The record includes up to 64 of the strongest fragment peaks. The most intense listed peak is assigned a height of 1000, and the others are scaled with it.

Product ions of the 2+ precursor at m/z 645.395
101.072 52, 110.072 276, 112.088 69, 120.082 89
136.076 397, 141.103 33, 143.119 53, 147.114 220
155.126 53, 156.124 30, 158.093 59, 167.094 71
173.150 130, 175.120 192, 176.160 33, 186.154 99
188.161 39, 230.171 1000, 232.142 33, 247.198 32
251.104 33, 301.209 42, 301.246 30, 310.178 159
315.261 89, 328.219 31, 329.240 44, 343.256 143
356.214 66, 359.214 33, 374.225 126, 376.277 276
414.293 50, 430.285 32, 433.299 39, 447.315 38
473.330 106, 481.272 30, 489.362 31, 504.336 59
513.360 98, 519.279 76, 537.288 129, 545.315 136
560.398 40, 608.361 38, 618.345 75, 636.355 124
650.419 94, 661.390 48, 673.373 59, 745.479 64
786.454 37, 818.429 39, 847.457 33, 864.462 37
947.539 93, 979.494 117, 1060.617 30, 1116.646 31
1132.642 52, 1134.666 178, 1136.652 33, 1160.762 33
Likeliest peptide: [TMT6plex]-ISDQIQK[TMT6plex]
How sure: almost certain, 98%
Molecular formula: C51[13C]8H102N12[15N]2O17 | Monoisotopic mass: 1288.7756 Da | Bonds covered: 6 of 6 | Protein: Ribosome-binding factor A (rbfA, Q0K9C0) | Protein positions: 14-20 | Organism: Cupriavidus necator | Precursor neutral mass: 1288.775 Da | Order not shown by the fragments: none
Identified fragments:
101.072,imm Q
230.171,whole tag
315.261,a1+
343.256,b1+
376.277,y1+
430.285,b2+
504.336,y2+
545.315,b3+
673.373,b4+
745.479,y4+
786.454,b5+
947.539,y6+

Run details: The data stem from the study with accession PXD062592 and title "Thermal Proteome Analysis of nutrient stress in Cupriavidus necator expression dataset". The sample was prepared from Cupriavidus necator H16. Sample conditions: strain: H16; material: cells. The peptides result from digestion with trypsin. Spectra were acquired on Q Exactive. Note that fragments of known charge are reported as if singly charged.